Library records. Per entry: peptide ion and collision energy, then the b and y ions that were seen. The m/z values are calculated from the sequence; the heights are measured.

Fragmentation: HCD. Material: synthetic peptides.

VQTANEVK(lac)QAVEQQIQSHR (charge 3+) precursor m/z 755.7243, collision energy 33
<pre>
1622.8608:8% y13
1523.7925:46% y12
1323.6764:57% y11
1195.6178:77% y10
1124.5807:60% y9
1025.5123:100% y8
1019.5192:51% y17++
968.9954:17% y16++
933.9814:20% b16++
933.4769:27% y15++
896.4697:56% y7
876.4554:10% y14++
813.4101:3% b14++
811.9341:24% y13++
768.4111:36% y6
762.3999:41% y12++
742.3730:13% b7
685.3515:3% b12++
662.3419:10% y11++
643.3046:7% b6
640.3525:33% y5
598.3126:10% y10++
562.7940:11% y9++
527.2685:52% y4
513.2598:9% y8++
471.7482:3% b8++
400.2191:15% b4
399.2099:40% y3
329.1819:39% b3
320.6799:3% y5++
312.1779:16% y2
228.1343:81% b2
175.1190:34% y1
</pre>

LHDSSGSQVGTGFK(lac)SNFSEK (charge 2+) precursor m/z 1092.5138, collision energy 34
<pre>
1273.6060:41% y11
1273.5808:41% b13
1115.5367:27% y9
911.4469:38% y7
911.4238:38% b17++
911.4218:38% b9
711.3308:40% y6
453.2092:18% b4
366.1772:45% b3
363.1874:34% y3
251.1503:100% b2
</pre>

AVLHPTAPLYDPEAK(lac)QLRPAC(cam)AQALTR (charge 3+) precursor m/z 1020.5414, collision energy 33
<pre>
1300.6681:34% b23++
690.3933:29% b7
659.3835:10% y6
421.2558:100% b4
175.1190:46% y1
171.1128:30% b2
</pre>

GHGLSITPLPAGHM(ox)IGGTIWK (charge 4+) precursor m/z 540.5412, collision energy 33
<pre>
1283.6565:4% y12
1186.6038:2% y11
1115.5667:6% y10
1058.5452:2% y9
1051.5645:3% y20++
921.4863:10% y8
774.4509:8% y7
747.4003:7% y14++
698.8739:5% y13++
666.3569:33% b7
661.3668:17% y6
642.3319:100% y12++
604.3453:3% y5
593.8055:7% y11++
565.3093:31% b6
558.2869:11% y10++
529.7762:7% y9++
452.2252:17% b5
446.2762:3% y3
428.5570:8% y12+++
382.2085:6% b8++
365.1932:7% b4
333.6821:5% b7++
333.1921:26% y2
252.1091:10% b3
195.0876:21% b2
147.1128:21% y1
</pre>